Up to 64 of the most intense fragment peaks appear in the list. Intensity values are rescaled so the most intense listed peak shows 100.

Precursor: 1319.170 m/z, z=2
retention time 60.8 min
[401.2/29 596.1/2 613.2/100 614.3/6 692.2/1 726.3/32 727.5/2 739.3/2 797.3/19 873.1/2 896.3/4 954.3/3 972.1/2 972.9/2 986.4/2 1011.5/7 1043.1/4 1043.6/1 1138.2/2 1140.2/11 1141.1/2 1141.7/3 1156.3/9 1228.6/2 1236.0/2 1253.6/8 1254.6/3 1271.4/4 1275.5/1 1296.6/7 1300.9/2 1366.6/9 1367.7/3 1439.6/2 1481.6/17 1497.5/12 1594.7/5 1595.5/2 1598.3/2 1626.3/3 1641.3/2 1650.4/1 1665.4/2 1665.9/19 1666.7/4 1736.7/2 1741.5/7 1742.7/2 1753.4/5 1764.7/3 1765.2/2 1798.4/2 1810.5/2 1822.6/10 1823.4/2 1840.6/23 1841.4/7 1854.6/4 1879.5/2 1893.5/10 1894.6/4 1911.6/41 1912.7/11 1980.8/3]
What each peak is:
y3+	401.2
y5+	613.2
y5+ 13C	614.3
y6+	726.3
y6+ 13C	727.5
y7+	797.3
y8+	896.3
b10-H2O+	954.3
y9+	1011.5
y10+	1140.2
y10+ 13C	1141.1
b12+	1156.3
b13+	1271.4
y12+	1366.6
y12+ 13C	1367.7
y13+	1481.6
b15+	1497.5
y14+	1594.7
y14+ 13C	1595.5
y15+	1665.9
b17+	1741.5
y16+	1764.7
b18-H2O+	1822.6
b18+	1840.6
b18+ 13C	1841.4
b19+	1911.6
b19+ 13C	1912.7
y18+	1980.8
First choice: GITGQEATDVAIDLLEDVAIPDPER, 99%
Mods: none; Calculated mass: 2636.3181 Da; Bond coverage: 13 of 24; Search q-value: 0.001; Source protein: Nickel import system ATP-binding protein NikD (oppD2, Q9HMX2); Position in protein: 137-161; Protein's organism: Halobacterium salinarum; Observed mass: 2636.325 Da; Residues whose order the peaks leave open: G1-A7, T8-D9, P21-D22, P23-R25

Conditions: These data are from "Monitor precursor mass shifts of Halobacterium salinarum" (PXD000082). The study's record names Halobacterium salinarum and Homo sapiens. Cells lysed; gas vesicles removed by flotation and ultracentrifugation (GV-depleted lysate); proteins trypsin-digested, C18 spin-column cleanup; LC-MS/MS on LTQ-Orbitrap XL, SEQUEST search. The sample: strain: NRC-1; material: gas vesicle-depleted cell lysate; medium: complex Halobacterium medium with trace metals (CM+). The protein sample was treated with trypsin for digestion. The technique used to fragment the peptides was CID. The fragment scans are low resolution (about ±0.5 m/z).